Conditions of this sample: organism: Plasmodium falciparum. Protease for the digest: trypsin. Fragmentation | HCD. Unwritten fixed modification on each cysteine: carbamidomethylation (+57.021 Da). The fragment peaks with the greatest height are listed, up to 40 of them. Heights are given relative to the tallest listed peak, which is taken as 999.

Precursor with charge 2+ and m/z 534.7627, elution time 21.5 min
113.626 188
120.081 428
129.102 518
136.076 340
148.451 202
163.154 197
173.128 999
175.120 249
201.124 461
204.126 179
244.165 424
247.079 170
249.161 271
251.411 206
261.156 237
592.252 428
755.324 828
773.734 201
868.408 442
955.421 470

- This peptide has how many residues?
  The peptide has 9 residues.

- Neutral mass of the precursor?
  1067.511 Da; that is (m/z − 1.00728) times 2.

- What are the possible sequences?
  ISIYSDENK (99%)

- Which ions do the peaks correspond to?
  a2 173.128
y6 755.324
y1-18 129.102
y8 955.421
b2 201.124
y7 868.408
y5 592.252
imm. Y 136.076
y2 261.156

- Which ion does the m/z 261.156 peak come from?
  m/z 261.156 is due to y2, that is, the last 2 residues (NK), charge 1+.